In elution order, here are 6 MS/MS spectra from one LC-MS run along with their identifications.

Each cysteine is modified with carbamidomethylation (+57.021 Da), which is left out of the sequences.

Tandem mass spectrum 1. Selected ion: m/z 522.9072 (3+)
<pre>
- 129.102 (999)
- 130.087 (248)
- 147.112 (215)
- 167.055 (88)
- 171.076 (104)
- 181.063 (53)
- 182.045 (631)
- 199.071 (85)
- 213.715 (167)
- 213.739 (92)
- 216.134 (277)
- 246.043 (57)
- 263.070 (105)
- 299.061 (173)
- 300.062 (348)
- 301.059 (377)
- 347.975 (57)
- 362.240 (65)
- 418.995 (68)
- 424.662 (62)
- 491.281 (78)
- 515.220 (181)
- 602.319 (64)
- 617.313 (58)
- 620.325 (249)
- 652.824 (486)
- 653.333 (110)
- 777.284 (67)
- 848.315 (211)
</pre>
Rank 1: DM[Oxidation]AGRDDAVEESKK - almost certain
Error: +0.4 ppm
Matched intensity: 52%
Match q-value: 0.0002
Interpreted peaks:
| m/z | ion |
|---|---|
| 147.11 | y1 |
| 362.24 | y3 |
| 491.28 | y4 |
| 620.33 | y5 |
| 617.31 | y11^2+ |
| 652.82 | y12^2+ |
| 263.07 | b2 |
| 777.28 | b7 |
| 848.32 | b8 |
| 424.66 | b8^2+ |
| 129.10 | y1-18 |
| 130.09 | y1-17 |
| 602.32 | y5-18 |
| 199.07 | b2-64 |

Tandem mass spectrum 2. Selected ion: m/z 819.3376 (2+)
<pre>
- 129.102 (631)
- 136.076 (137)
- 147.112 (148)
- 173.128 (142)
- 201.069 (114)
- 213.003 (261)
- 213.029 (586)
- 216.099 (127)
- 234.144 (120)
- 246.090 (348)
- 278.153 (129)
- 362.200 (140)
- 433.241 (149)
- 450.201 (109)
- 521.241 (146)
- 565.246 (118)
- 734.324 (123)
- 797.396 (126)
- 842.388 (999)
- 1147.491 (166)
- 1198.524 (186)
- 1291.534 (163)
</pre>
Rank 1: MNTGSSSMPSHAGDMK - almost certain
Error: -2.3 ppm
Matched intensity: 60%
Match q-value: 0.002
Interpreted peaks:
| m/z | ion |
|---|---|
| 147.11 | y1 |
| 278.15 | y2 |
| 450.20 | y4 |
| 521.24 | y5 |
| 842.39 | y8 |
| 1147.49 | y11 |
| 1291.53 | y13 |
| 246.09 | b2 |
| 129.10 | y1-18 |
| 565.25 | y11-18^2+ |
| 216.10 | int NT |

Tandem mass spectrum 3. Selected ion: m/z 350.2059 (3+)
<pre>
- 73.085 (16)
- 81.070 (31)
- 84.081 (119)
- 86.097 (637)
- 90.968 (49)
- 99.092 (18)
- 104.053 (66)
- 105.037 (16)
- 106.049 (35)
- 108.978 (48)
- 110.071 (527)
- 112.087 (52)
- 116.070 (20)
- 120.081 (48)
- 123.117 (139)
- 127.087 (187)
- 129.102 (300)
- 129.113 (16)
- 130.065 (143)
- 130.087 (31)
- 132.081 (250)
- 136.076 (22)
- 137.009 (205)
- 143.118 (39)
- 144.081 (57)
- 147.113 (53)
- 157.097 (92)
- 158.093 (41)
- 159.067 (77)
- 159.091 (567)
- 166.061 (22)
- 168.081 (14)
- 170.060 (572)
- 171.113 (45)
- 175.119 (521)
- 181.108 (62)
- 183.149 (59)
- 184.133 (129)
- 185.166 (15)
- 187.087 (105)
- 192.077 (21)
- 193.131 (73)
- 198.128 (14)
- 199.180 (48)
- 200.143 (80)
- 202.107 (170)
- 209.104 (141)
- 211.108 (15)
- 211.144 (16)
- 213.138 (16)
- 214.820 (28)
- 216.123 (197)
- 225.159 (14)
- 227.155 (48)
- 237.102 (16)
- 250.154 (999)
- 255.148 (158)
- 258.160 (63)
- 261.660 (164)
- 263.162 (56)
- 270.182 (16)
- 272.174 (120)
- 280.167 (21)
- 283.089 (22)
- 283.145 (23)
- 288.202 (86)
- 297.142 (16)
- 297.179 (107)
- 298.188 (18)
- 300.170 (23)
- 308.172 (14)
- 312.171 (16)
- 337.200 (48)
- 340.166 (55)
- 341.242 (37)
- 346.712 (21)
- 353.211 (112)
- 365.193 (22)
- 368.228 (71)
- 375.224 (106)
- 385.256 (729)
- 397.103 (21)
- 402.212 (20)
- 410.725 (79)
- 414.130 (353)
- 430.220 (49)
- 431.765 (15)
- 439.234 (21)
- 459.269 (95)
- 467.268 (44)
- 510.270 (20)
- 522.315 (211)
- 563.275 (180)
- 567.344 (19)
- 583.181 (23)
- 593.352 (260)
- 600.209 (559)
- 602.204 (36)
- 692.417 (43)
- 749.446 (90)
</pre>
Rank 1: WLGVAHPLR - almost certain
Error: -1.8 ppm
Matched intensity: 39%
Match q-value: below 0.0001
Interpreted peaks:
| m/z | ion |
|---|---|
| 175.12 | y1 |
| 288.20 | y2 |
| 385.26 | y3 |
| 193.13 | y3^2+ |
| 522.32 | y4 |
| 261.66 | y4^2+ |
| 593.35 | y5 |
| 297.18 | y5^2+ |
| 692.42 | y6 |
| 346.71 | y6^2+ |
| 749.45 | y7 |
| 375.22 | y7^2+ |
| 431.77 | y8^2+ |
| 300.17 | b2 |
| 158.09 | y1-17 |
| 368.23 | y3-17 |
| 272.17 | a2 |
| 270.18 | int LGV |
| 308.17 | int VAH |
| 365.19 | int GVAH |
| 86.10 | imm. L/I |
| 110.07 | imm. H |
| 112.09 | imm. R-17 |
| 129.11 | imm. R |
| 159.09 | imm. W |

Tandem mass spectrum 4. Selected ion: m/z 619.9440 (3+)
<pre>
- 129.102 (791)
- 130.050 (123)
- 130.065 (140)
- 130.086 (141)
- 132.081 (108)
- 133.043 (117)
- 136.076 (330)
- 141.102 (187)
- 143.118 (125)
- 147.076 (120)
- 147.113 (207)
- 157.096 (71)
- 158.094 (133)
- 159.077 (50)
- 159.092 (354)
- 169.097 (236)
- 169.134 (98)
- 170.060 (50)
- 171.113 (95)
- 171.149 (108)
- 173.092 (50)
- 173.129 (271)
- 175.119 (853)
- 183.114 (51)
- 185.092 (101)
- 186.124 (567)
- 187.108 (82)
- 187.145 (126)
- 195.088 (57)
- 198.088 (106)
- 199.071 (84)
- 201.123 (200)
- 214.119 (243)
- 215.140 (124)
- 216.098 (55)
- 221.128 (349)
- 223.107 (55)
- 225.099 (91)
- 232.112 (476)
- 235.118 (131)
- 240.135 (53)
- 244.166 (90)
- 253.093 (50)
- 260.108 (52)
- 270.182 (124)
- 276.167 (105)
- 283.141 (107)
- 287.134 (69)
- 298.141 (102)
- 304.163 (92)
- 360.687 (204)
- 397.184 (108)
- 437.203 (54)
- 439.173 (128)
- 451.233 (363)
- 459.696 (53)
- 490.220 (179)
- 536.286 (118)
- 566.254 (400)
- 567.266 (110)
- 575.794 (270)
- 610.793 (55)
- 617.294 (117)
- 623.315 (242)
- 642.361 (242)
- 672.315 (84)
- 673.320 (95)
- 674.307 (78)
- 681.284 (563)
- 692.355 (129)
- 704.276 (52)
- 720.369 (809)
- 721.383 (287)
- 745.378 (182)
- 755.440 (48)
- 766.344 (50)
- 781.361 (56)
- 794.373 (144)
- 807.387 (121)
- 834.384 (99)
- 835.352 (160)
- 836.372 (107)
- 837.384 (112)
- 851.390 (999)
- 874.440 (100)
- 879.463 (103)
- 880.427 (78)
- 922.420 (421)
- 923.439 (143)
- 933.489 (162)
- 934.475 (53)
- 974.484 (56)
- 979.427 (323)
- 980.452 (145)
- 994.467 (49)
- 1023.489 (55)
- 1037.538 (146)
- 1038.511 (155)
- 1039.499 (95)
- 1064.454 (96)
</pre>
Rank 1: WDHPGQNTAGLDDFER - almost certain
Error: +1.3 ppm
Matched intensity: 30%
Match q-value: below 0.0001
Interpreted peaks:
| m/z | ion |
|---|---|
| 175.12 | y1 |
| 304.16 | y2 |
| 451.23 | y3 |
| 566.25 | y4 |
| 681.28 | y5 |
| 794.37 | y6 |
| 851.39 | y7 |
| 922.42 | y8 |
| 1023.49 | y9 |
| 836.37 | y15^2+ |
| 439.17 | b3 |
| 835.35 | b7 |
| 1064.45 | b10 |
| 158.09 | y1-17 |
| 287.13 | y2-17 |
| 704.28 | b6-17 |
| 459.70 | b8-18^2+ |
| 283.14 | int PGQ |
| 397.18 | int PGQN |
| 159.09 | imm. W |

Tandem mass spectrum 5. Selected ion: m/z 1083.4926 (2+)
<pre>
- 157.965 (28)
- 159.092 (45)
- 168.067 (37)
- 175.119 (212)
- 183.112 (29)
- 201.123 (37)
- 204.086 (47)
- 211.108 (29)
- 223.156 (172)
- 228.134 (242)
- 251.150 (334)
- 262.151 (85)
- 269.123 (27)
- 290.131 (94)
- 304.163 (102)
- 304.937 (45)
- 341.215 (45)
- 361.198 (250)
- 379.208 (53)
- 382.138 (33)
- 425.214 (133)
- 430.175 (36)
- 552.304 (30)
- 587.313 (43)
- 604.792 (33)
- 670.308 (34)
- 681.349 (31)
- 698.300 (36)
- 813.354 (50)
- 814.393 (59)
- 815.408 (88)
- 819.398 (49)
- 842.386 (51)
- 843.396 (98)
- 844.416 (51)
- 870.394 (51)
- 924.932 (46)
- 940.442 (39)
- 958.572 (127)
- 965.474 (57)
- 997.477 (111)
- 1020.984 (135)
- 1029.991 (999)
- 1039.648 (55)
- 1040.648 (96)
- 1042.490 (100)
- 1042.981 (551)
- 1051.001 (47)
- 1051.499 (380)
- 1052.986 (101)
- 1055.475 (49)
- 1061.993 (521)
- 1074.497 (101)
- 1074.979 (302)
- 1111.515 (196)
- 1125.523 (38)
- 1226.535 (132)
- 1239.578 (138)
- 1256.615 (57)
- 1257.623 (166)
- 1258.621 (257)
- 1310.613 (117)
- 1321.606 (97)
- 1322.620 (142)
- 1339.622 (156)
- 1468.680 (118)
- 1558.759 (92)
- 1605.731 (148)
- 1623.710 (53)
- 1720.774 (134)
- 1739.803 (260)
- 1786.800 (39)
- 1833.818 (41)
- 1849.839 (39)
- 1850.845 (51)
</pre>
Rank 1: MWKDHELDGGALSWDSYR - almost certain
Error: +3.2 ppm
Matched intensity: 26%
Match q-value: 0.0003
Interpreted peaks:
| m/z | ion |
|---|---|
| 175.12 | y1 |
| 425.21 | y3 |
| 813.35 | y6 |
| 997.48 | y8 |
| 1111.52 | y10 |
| 1226.54 | y11 |
| 1339.62 | y12 |
| 670.31 | y12^2+ |
| 1468.68 | y13 |
| 1605.73 | y14 |
| 1720.77 | y15 |
| 924.93 | y16^2+ |
| 698.30 | b5 |
| 940.44 | b7 |
| 1055.48 | b8 |
| 1321.61 | y12-18 |
| 1322.62 | y12-17 |
| 290.13 | a2 |
| 1074.50 | precursor-18^2+ |
| 1074.98 | precursor-17^2+ |
| 382.14 | int DHE |
| 159.09 | imm. W |

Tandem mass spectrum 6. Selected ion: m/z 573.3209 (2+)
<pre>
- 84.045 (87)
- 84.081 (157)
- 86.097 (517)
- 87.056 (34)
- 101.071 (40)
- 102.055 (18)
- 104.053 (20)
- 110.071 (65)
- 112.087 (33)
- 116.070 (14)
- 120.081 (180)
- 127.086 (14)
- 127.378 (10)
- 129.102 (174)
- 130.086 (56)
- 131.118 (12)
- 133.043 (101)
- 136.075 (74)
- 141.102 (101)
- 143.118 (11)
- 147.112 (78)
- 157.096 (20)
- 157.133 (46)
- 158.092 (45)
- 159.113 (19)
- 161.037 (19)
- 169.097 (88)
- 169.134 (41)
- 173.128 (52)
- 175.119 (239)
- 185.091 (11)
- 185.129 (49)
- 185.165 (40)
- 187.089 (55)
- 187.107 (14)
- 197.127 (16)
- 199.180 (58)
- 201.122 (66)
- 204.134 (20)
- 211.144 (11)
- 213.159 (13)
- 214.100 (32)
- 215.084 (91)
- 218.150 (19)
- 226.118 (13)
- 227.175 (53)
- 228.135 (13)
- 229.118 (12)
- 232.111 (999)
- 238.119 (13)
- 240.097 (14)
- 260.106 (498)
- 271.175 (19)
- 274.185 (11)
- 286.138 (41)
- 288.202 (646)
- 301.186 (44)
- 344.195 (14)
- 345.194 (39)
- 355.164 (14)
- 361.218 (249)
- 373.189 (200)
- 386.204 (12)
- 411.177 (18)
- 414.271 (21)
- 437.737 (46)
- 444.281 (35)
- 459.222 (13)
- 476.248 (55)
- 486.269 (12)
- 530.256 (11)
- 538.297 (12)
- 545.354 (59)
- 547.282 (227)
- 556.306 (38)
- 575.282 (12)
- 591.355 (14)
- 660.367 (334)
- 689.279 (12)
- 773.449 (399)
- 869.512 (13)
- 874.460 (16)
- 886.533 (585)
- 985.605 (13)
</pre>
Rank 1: CVILLADSVR - almost certain
Error: -0.2 ppm
Matched intensity: 65%
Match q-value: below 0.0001
Interpreted peaks:
| m/z | ion |
|---|---|
| 175.12 | y1 |
| 274.19 | y2 |
| 361.22 | y3 |
| 476.25 | y4 |
| 547.28 | y5 |
| 660.37 | y6 |
| 773.45 | y7 |
| 886.53 | y8 |
| 985.61 | y9 |
| 260.11 | b2 |
| 373.19 | b3 |
| 486.27 | b4 |
| 158.09 | y1-17 |
| 344.20 | y3-17 |
| 459.22 | y4-17 |
| 530.26 | y5-17 |
| 869.51 | y8-17 |
| 133.04 | a1 |
| 232.11 | a2 |
| 345.19 | a3 |
| 157.13 | int LA-28 |
| 159.11 | int SV-28 |
| 169.10 | int SV-18 |
| 185.13 | int LA |
| 185.17 | int VI-28 |
| 187.11 | int SV |
| 199.18 | int IL-28 |
| 213.16 | int VI |
| 227.18 | int IL |
| 86.10 | imm. L/I |
| 112.09 | imm. R-17 |

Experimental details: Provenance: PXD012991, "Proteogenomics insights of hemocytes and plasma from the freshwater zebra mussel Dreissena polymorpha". The sample was obtained from Dreissena polymorpha. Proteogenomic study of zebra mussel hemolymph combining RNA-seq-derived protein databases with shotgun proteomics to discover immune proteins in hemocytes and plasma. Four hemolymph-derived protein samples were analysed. The peptides come from proteins digested with trypsin. Acquisition instrument: Q Exactive.